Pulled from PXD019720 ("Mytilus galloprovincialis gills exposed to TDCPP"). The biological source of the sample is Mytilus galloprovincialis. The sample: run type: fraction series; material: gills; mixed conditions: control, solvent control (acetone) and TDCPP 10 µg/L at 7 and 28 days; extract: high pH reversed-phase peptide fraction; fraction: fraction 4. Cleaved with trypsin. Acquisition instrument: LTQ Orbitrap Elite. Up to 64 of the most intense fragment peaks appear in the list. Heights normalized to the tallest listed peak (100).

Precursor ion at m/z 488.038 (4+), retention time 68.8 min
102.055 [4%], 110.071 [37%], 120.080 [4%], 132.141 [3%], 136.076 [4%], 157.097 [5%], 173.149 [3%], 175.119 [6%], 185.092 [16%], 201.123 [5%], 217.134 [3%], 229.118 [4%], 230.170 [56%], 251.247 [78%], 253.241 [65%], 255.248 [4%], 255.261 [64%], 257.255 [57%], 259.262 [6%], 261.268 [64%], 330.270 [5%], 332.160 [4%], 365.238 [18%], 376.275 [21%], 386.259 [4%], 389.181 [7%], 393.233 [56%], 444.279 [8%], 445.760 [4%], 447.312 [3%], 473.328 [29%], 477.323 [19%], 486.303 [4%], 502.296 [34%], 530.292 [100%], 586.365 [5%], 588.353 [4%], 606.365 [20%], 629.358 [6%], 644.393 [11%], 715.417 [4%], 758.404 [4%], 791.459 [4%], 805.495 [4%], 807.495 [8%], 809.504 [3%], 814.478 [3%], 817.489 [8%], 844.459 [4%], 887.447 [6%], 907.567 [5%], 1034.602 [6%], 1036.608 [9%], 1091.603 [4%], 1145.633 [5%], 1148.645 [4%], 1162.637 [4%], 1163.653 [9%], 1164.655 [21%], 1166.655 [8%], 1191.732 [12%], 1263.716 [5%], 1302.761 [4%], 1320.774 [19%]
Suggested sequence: [TMT6plex]-YHVEEVK[TMT6plex]ETK[TMT6plex]
Assignment confidence: confident
Modified residues: a TMT 6/10/11-plex tag on the N-terminus, a TMT 6/10/11-plex tag on K7 and a TMT 6/10/11-plex tag on K10
Chemical formula: C80[13C]12H148N17[15N]3O25
Calculated mass: 1948.1238 Da
Explained intensity: 42%
Backbone bonds with an ion: 8 of 9
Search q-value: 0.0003
Species: Mytilus galloprovincialis
Precursor neutral mass: 1948.123 Da
Residues the ladder does not order: V6-K7
Fragment annotation: 102.06: E immonium | 110.07: H immonium | 136.08: Y immonium | 230.17: intact tag | 365.24: a1 | 376.28: y1 | 393.23: b1 | 477.32: y2 | 502.30: a2 | 530.29: b2 | 588.35: y3-H2O | 606.37: y3 | 629.36: b3 | 715.42: int(EEVK[TMT6plex]) | 758.40: b4 | 887.45: b5 | 1191.73: y6 | 1302.76: y7-H2O | 1320.77: y7